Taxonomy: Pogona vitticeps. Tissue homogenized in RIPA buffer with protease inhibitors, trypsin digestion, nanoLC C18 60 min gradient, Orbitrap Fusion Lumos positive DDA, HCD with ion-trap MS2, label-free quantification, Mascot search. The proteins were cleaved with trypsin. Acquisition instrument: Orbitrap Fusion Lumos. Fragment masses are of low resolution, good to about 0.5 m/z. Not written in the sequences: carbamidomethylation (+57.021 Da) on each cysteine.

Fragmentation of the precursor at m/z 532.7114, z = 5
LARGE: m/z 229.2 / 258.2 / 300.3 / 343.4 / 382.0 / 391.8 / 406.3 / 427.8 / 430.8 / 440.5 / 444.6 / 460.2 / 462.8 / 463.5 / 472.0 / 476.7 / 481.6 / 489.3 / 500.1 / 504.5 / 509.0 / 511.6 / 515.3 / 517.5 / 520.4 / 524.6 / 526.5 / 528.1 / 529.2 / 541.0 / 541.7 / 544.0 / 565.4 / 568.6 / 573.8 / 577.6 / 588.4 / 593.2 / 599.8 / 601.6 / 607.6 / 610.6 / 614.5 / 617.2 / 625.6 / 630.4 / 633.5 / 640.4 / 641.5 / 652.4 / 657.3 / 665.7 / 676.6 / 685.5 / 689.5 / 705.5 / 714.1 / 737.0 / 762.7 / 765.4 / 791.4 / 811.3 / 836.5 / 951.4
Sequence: QEPPPPKPAPPPPPPPAAARPLRRK
Match probability: 90%
Molecular formula: C123H199N37O29 | Backbone bonds with an ion: 6 of 24 | From protein: Troponin I, cardiac muscle (TNNI3, A0ABM5EI20) | Residues: 31-55 | Order not fixed by the main ion series: Q1-E2, P5-A9, P14-K25
Annotated peaks: y12++ (665.7), y13++ +P (714.1), y13+++ (476.7), y14++ +P (762.7), y14+++ (509.0), y21+++ (737.0), b2 +QE (258.2), b9++ (472.0), y10++ or b11++ (568.6), b12++ or y11++ (617.2), y15++ or b16++ (811.3), p-H2O^5 (529.2)